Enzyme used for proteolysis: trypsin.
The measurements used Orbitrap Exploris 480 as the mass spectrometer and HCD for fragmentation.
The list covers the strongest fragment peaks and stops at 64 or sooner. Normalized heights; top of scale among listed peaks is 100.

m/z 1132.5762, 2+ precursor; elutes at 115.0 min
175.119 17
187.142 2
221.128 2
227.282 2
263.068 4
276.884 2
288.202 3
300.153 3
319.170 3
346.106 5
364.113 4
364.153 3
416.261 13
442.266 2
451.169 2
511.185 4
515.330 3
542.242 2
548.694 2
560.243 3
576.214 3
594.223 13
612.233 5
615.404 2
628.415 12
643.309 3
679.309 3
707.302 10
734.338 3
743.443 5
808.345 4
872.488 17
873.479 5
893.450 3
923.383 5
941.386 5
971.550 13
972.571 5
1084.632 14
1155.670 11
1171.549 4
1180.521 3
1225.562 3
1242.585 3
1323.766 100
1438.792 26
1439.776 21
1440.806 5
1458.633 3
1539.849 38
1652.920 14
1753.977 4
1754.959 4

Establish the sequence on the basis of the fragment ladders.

The precursor sits at m/z 1132.5762 with charge 2+, so the neutral mass is 2263.138 Da.

From a start of water plus a proton (19.018), the y ions read from the C-terminal end:
y1 175.119: +156.101 = R
y2 288.202: +113.083 = L/I
y3 416.261: +128.059 = Q
y4 515.330: +99.069 = V
y5 628.415: +113.085 = L/I
y6 743.443: +115.028 = D
y7 872.488: +129.045 = E
y8 971.550: +99.062 = V
y9 1084.632: +113.082 = L/I
y10 1155.670: +71.038 = A
y12 1323.766: +168.096 = a gap that may be A + P (this step gives no order)
y13 1438.792: +115.026 = D
y14 1539.849: +101.057 = T
y15 1652.920: +113.071 = L/I
y16 1753.977: +101.057 = T
Last y ion to MH+: 510.17 = a gap, not read here

b series | from N-terminus | start H+ (1.007):
b? 364.153: +363.146 = a gap, not read here
b? 511.185: +147.032 = M(+15.99)
b? 612.233: +101.048 = T
b? 941.386: +329.153 = a gap, not read here
b? 1180.521: +239.135 = a gap, not read here

Sequence with mass gaps: [363.146 Da]M(ox)TLTD[168.096 Da]ALVEDLVQLR. I and L are not distinguished.

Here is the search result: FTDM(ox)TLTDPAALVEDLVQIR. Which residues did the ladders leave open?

363.146 = FTD (calculated 363.143)
168.096 = PA (calculated 168.090)
Calculated mass 2263.141 Da; observed 2263.138 Da.

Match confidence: almost certain, 99%
Identified fragments: 175.119 is y1; 221.128 is a2; 263.068 is int DM(ox); 288.202 is y2; 364.153 is b3; 416.261 is y3; 511.185 is b4; 515.330 is y4; 594.223 is b5-H2O; 612.233 is b5; 628.415 is y5; 707.302 is b6-H2O; 743.443 is y6; 808.345 is b7-H2O; 872.488 is y7; 923.383 is b8-H2O; 941.386 is b8; 971.550 is y8; 1084.632 is y9; 1155.670 is y10; 1180.521 is b11; 1323.766 is y12; 1438.792 is y13; 1539.849 is y14; 1652.920 is y15; 1753.977 is y16